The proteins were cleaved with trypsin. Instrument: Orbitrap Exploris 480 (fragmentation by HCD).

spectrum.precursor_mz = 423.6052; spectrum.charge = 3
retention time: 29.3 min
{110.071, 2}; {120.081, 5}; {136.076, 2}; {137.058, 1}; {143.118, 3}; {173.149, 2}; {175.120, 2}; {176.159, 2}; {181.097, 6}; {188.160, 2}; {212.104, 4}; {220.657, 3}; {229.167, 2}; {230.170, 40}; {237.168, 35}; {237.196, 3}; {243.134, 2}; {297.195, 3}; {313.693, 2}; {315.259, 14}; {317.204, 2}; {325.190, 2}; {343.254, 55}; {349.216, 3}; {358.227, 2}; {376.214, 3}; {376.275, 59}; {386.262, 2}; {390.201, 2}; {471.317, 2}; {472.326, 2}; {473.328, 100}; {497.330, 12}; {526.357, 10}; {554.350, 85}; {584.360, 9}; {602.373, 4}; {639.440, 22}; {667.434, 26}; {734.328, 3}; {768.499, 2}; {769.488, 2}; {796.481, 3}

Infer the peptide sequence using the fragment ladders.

Charge 3+ and m/z 423.6052 put the neutral mass of the precursor at 1267.794 Da.

y series, reading in from the C-terminus, initial value water plus a proton (19.018):
y1 376.275: +357.257 = K(+229.16)
y2 473.328: +97.053 = P
y3 602.373: +129.045 = E
From the last y ion to the whole peptide (MH+): 666.43 = a stretch of undetermined residues

b series (read from the N-terminus; start 1.007, a proton):
b1 343.254: +342.247 = L/I with the terminal +229.16
b3 497.330: +154.076 = a gap that fits G + P (order open)
b4 554.350: +57.020 = G
b5 667.434: +113.084 = L/I
b6 796.481: +129.047 = E
Step from the final b ion to the whole peptide (MH+ - H2O): 454.31 = a gap that fits K(+229.16) + P (order open)

These steps get as far as (tmt)-L{154.076}GLEPK(tmt), leaving the gaps open. Mass does not tell L from I, so L stands for either.

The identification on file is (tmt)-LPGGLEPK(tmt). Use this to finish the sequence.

PG accounts for the 154.076 gap (calc. 154.074).
Total: 1267.791 Da calculated, 1267.794 Da from the precursor.

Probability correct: 99%
Ion assignments:
| m/z | ion |
|---|---|
| 376.275 | y1 |
| 473.328 | y2 |
| 237.168 | y2²⁺ |
| 602.373 | y3 |
| 358.227 | y4²⁺ |
| 343.254 | b1 |
| 497.330 | b3 |
| 554.350 | b4 |
| 667.434 | b5 |
| 796.481 | b6 |
| 584.360 | y3-H2O |
| 315.259 | a1 |
| 526.357 | a4 |
| 639.440 | a5 |
| 212.104 | internal PGG |
| 243.134 | internal LE |
| 230.170 | whole tag |